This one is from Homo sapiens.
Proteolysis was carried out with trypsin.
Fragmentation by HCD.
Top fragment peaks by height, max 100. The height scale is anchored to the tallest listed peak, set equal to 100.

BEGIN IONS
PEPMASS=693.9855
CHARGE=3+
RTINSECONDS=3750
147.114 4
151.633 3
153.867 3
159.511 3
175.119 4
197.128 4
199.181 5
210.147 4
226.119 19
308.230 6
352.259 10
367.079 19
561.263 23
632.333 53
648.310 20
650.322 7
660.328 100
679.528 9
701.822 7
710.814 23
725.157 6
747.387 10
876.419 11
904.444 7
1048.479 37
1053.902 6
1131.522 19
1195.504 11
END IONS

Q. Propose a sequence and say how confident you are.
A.
1. RC(+57.02)PFVPQM(+15.99)GDEVYYFR (0.99)

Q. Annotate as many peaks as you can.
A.
660.328: b5
632.333: a5
1048.479: y8
710.814: y11++
561.263: b4
648.310: y4
226.119: int PQ
876.419: y6
1195.504: y9
747.387: y5
701.822: y11-H2O++
197.128: int VP
175.119: y1